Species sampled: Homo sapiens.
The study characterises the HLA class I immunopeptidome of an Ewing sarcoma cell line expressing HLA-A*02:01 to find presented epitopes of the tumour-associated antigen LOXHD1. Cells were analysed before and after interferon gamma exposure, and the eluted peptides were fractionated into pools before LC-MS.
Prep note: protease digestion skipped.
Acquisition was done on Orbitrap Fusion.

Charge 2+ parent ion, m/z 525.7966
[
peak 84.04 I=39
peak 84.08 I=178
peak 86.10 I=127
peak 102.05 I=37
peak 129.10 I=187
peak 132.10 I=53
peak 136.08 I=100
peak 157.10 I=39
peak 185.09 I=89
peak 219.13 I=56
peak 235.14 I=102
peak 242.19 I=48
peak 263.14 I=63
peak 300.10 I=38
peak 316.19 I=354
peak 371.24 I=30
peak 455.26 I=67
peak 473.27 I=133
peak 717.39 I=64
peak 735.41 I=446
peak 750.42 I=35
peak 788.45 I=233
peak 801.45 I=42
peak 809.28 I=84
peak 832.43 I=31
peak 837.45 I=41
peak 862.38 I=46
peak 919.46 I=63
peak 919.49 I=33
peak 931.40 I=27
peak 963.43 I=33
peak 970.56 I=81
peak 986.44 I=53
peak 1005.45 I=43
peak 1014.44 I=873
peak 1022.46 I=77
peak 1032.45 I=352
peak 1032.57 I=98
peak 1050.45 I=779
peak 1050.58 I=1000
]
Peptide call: YVKTGSVPSL
Confidence: 0.90
Error: +2.8 ppm
Backbone bonds with an ion: 4 of 9
Taxon: Homo sapiens
Neutral mass: 1049.579 Da
Order not fixed by the main ion series: Y1-V2, K3-V7
Peaks accounted for:
ion	m/z
y1	132.10
y2	219.13
y3	316.19
y8	788.45
b2	263.14
b7	735.41
b9	919.49
b7-H2O	717.39
a2	235.14
prec	1050.58
K-NH3 immonium	84.08
L/I immonium	86.10
Y immonium	136.08